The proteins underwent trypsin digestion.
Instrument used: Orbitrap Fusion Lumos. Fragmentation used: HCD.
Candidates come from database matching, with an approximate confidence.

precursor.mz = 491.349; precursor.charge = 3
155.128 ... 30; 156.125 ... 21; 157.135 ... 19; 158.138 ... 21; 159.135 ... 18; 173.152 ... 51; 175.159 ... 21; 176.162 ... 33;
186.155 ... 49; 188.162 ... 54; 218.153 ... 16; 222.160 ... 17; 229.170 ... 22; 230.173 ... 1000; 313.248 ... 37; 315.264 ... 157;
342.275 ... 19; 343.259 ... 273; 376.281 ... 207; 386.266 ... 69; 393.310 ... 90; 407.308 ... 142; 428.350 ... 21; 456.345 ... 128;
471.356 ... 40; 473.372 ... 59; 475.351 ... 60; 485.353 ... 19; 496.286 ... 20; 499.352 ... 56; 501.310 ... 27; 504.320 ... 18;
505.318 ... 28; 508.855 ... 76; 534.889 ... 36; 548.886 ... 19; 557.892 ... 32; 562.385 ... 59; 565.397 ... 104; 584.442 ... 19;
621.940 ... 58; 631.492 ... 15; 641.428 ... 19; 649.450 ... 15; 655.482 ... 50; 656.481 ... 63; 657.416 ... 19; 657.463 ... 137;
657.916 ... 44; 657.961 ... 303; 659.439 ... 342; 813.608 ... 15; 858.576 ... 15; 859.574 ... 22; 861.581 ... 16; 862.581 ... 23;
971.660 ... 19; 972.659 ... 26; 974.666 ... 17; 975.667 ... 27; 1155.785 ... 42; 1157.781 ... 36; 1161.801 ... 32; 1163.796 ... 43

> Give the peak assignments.
| m/z | ion |
|---|---|
| 376.28 | y1 |
| 475.35 | y2 |
| 562.39 | y3 |
| 659.44 | y4 |
| 508.86 | y5 2+ |
| 565.40 | y6 2+ |
| 343.26 | b1 |
| 456.35 | b2 |
| 813.61 | b3 |
| 407.31 | b3 2+ |
| 499.35 | b5 2+ |
| 548.89 | b6 2+ |
| 641.43 | y4-H2O |
| 315.26 | a1 |
| 428.35 | a2 |
| 485.35 | prec-H2O 3+ |
| 230.17 | tag ion |

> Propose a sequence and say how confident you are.
[TMT6plex]-ILK[TMT6plex]PSVK[TMT6plex] - firm

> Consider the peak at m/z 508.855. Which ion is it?
For m/z 508.855, the assignment is y5 2+: the last 5 residues (KPSVK), charge 2+.

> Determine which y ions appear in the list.
y1, y2, y3, y4, y5 and y6.

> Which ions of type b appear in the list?
b1, b2, b3, b5 and b6.